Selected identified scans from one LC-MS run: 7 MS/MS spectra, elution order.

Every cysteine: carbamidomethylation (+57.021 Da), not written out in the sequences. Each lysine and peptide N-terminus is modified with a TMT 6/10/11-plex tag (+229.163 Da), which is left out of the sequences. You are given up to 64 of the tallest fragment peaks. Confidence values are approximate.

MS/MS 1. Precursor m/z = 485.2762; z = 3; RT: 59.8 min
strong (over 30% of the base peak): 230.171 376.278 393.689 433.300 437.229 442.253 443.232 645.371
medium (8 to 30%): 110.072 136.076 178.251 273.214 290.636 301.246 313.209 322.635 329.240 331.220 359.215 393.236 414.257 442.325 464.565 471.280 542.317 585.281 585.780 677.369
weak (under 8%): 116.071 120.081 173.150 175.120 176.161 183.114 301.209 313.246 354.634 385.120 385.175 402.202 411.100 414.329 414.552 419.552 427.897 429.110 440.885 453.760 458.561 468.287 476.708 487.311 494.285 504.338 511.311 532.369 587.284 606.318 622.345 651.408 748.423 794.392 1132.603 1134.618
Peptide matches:
1. YTQGDQVGK	highly likely, 90%
Interpreted peaks: y1+ = 376.278; y2+ = 433.300; y3+ = 532.369; b1+ = 393.236; b2+ = 494.285; b3+ = 622.345; b5+ = 794.392; imm Y = 136.076; tag ion = 230.171

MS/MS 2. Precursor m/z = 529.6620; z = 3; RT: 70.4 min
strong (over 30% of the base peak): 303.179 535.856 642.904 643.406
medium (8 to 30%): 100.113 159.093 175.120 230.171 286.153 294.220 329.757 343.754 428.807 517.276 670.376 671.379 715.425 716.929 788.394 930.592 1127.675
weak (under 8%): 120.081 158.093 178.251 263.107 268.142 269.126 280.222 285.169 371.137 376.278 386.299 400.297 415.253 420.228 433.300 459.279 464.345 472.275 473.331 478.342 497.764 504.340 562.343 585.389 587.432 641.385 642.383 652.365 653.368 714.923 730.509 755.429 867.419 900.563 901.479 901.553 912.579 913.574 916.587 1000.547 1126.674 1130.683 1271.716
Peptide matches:
1. KVIGVDVDQR	almost certain, 99%
Interpreted peaks: y1+ = 175.120; y2+ = 303.179; y4+ = 517.276; y7+ = 788.394; y8+ = 901.479; y9+ = 1000.547; b1+ = 587.432; b1++ = 294.220; b2++ = 343.754; b3++ = 400.297; b4++ = 428.807; b5++ = 478.342; b6++ = 535.856; b7++ = 585.389; b8++ = 642.904; y1-NH3+ = 158.093; y2-H2O+ = 285.169; y2-NH3+ = 286.153; tag ion = 230.171; b8++ isotope = 643.406

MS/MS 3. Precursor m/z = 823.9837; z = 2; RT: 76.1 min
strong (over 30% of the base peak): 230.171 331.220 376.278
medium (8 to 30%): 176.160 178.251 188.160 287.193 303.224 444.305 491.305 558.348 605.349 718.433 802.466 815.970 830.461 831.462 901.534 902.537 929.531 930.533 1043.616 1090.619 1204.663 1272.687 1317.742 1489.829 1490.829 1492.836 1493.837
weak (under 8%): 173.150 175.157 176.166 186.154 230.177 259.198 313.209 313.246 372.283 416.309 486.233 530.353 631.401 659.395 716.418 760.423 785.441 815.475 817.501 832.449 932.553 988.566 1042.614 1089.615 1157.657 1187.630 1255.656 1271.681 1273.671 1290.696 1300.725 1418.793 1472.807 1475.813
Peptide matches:
1. TLNTGNVINDK	almost certain, 99%
Interpreted peaks: y1+ = 376.278; y2+ = 491.305; y3+ = 605.349; y4+ = 718.433; y5+ = 817.501; y7+ = 988.566; y8+ = 1089.615; b1+ = 331.220; b2+ = 444.305; b3+ = 558.348; b4+ = 659.395; b5+ = 716.418; b6+ = 830.461; b7+ = 929.531; b8+ = 1042.614; b10+ = 1271.681; a1+ = 303.224; a2+ = 416.309; a3+ = 530.353; a4+ = 631.401; a6+ = 802.466; a7+ = 901.534; prec-NH3++ = 815.475; tag ion = 230.171; b7+ isotope = 930.533

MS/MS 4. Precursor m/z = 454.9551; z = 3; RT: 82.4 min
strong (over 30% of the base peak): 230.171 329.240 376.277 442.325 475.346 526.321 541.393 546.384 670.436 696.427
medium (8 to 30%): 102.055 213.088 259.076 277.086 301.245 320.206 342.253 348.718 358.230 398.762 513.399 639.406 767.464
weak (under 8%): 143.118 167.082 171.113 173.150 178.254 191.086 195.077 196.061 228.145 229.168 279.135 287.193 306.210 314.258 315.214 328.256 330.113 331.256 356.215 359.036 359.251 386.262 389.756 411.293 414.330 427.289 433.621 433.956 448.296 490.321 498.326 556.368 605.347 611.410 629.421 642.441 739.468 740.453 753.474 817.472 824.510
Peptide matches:
1. VLVEM(ox)AVK	almost certain, 99%
Interpreted peaks: y1+ = 376.277; y2+ = 475.346; y3+ = 546.384; b1+ = 329.240; b2+ = 442.325; b3+ = 541.393; b4+ = 670.436; b5+ = 817.472; y1-NH3+ = 359.251; y4-CH4SO+ = 629.421; b5-CH4SO+ = 753.474; b6-CH4SO+ = 824.510; a1+ = 301.245; a2+ = 414.330; a3+ = 513.399; a4+ = 642.441; prec-CH4SO+++ = 433.621; AV-CO internal = 143.118; AV internal = 171.113; EM(ox)-H2O internal = 259.076; EM(ox) internal = 277.086; imm E = 102.055; tag ion = 230.171

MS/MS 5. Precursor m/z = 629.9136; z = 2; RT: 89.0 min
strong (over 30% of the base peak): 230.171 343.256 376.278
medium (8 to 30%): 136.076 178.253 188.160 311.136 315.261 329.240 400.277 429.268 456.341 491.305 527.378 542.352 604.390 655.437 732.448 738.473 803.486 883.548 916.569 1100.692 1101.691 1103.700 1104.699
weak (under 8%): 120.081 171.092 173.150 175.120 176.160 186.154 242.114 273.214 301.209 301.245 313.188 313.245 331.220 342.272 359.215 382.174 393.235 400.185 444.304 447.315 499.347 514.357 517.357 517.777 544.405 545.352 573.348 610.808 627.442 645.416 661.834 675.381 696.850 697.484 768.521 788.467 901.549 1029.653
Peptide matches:
1. ILAQIDK	almost certain, 99%
Interpreted peaks: y1+ = 376.278; y2+ = 491.305; y3+ = 604.390; y4+ = 732.448; y5+ = 803.486; y6+ = 916.569; b1+ = 343.256; b2+ = 456.341; b3+ = 527.378; b4+ = 655.437; b5+ = 768.521; b6+ = 883.548; a1+ = 315.261; a4+ = 627.442; LAQ internal = 313.188; tag ion = 230.171

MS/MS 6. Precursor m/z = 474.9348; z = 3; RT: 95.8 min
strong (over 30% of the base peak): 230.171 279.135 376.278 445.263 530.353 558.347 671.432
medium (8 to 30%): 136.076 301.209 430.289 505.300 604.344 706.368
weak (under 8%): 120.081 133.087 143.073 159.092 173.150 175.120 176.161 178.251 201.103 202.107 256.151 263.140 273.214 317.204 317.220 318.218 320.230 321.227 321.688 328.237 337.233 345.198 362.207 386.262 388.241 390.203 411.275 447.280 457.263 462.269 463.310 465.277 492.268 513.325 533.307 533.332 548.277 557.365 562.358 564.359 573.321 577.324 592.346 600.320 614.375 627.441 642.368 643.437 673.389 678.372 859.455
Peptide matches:
1. SLM(ox)ELAASISR	highly likely, 90%
Interpreted peaks: y1+ = 175.120; y4+ = 462.269; y5+ = 533.307; y6+ = 604.344; b1+ = 317.204; b2+ = 430.289; b3+ = 577.324; b4+ = 706.368; b3-CH4SO+ = 513.325; b4-CH4SO+ = 642.368; a4+ = 678.372; tag ion = 230.171

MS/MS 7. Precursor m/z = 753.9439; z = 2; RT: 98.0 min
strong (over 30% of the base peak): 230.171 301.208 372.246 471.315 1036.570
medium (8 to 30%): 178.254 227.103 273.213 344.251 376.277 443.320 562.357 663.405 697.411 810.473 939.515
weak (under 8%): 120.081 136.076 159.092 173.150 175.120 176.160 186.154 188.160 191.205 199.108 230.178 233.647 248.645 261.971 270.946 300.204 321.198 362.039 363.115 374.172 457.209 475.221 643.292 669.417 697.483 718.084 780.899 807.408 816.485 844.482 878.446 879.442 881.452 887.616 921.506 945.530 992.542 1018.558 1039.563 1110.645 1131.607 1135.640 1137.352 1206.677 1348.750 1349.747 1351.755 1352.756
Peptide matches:
1. AAVPEFTWK	almost certain, 99%
Interpreted peaks: y1+ = 376.277; y2+ = 562.357; y3+ = 663.405; y4+ = 810.473; y5+ = 939.515; y6+ = 1036.570; y7+ = 1135.640; y8+ = 1206.677; b1+ = 301.208; b2+ = 372.246; b3+ = 471.315; b5+ = 697.411; b6+ = 844.482; b7+ = 945.530; b8+ = 1131.607; y5-H2O+ = 921.506; y6-H2O+ = 1018.558; a1+ = 273.213; a2+ = 344.251; a3+ = 443.320; a5+ = 669.417; a6+ = 816.485; PE-CO internal = 199.108; PE internal = 227.103; PEF internal = 374.172; PEFT internal = 475.221; imm F = 120.081; imm W = 159.092; tag ion = 230.171

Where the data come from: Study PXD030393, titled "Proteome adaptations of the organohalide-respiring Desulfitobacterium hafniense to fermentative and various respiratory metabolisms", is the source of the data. The sample was taken from Desulfitobacterium hafniense DCB-2. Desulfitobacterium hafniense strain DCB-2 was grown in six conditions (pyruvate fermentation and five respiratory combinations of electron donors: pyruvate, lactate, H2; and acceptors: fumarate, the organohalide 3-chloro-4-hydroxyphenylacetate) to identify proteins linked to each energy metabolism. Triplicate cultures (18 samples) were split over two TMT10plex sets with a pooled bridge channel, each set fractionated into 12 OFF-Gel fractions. The digesting enzyme was trypsin. Data were collected with HCD fragmentation on Orbitrap Fusion Lumos.